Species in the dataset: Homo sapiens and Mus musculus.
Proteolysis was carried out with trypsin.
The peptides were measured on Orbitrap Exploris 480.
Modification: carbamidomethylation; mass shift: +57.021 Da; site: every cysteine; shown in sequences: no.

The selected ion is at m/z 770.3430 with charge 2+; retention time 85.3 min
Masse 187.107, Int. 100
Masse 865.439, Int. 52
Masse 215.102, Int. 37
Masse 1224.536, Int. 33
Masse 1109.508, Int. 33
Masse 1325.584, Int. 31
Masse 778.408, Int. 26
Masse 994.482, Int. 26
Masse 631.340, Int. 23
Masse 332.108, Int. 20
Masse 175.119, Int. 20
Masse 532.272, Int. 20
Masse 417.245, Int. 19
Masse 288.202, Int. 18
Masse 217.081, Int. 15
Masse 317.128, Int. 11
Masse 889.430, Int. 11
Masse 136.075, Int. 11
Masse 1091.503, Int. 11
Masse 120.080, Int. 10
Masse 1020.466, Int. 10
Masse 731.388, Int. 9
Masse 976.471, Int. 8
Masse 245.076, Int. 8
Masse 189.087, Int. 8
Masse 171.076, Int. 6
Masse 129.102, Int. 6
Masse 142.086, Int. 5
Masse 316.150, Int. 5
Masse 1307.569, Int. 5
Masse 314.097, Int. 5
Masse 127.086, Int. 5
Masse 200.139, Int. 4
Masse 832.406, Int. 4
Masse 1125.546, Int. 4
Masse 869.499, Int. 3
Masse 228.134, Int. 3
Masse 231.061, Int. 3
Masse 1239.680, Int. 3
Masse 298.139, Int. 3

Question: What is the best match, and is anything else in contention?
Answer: DVTDDESFVDELR (confidence 0.99)

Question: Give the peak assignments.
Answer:
immonium F: 120.080
y1: 175.119
a2: 187.107
int. TD-CO: 189.087
b2: 215.102
int. TD: 217.081
int. DD: 231.061
int. DE: 245.076
y2: 288.202
b3-H2O: 298.139
int. TDD-H2O: 314.097
b3: 316.150
int. TDD: 332.108
y3: 417.245
y4: 532.272
y5: 631.340
y6: 778.408
y7: 865.439
y8-H2O: 976.471
y8: 994.482
y9-H2O: 1091.503
y9: 1109.508
y10: 1224.536
y11-H2O: 1307.569
y11: 1325.584

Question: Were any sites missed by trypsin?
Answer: Missed cleavages: none.

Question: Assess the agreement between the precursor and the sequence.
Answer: Using the theoretical m/z of 770.3441, one obtains an error of -1.4 ppm.

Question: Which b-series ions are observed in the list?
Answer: b2 and b3.